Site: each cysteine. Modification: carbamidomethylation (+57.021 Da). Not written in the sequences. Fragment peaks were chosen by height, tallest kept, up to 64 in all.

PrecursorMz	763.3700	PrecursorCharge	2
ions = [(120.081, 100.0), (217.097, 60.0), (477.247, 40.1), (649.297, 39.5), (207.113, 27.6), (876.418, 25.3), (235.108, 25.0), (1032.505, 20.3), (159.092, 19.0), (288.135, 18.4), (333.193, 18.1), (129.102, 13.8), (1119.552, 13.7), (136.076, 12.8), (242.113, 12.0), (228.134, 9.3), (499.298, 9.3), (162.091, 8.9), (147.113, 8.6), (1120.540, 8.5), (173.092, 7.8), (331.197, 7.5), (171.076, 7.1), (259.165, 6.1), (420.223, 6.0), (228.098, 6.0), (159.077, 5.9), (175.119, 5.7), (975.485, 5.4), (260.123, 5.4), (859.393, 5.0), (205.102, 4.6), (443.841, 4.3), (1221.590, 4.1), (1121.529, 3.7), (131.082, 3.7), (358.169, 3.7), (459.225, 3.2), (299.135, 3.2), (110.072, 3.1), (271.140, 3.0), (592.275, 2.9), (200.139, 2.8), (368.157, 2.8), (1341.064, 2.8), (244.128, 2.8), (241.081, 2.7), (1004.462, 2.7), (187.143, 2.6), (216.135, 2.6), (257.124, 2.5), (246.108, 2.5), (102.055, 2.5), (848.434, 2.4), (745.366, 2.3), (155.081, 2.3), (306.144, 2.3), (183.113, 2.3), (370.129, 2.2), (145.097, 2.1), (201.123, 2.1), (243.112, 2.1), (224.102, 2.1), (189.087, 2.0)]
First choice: FSATSGVNLGN[Deamidated]GSWK
P(correct): 99%
Other contenders: -
Mods: deamidation on N11 | Monoisotopic mass: 1524.7209 Da | Precursor mass error: +3.0 ppm | Bond coverage: 12 of 14 | Precursor neutral mass: 1524.725 Da | Order not shown by the fragments: F1-S2, N8-L9
Matched peaks: y1 at 147.11, y2 at 333.19, y3 at 420.22, y4 at 477.25, y5 at 592.28, y6 at 649.30, y8 at 876.42, y9 at 975.49, y10 at 1032.51, y11 at 1119.55, b2 at 235.11, b3 at 306.14, y1-H2O at 129.10, y8-NH3 at 859.39, b2-H2O at 217.10, b3-H2O at 288.14, a2 at 207.11, int(SA-CO) at 131.08, int(AT-CO) at 145.10, int(AT-H2O) at 155.08, int(SA) at 159.08, int(TS-H2O) at 171.08, int(AT) at 173.09, int(TS) at 189.09, int(NL-CO) at 200.14, int(TSG-H2O) at 228.10, int(NL) at 228.13, int(SAT-H2O) at 242.11, int(SGV) at 244.13, int(TSG) at 246.11, int(SAT) at 260.12, int(GVN) at 271.14, int(SGVN) at 358.17, imm(F) at 120.08, imm(W) at 159.09

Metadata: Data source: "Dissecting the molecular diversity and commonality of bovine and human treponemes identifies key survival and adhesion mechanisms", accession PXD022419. Experimental condition: material: cell pellet. Proteolysis: trypsin. Tandem mass spectra were obtained on Q Exactive.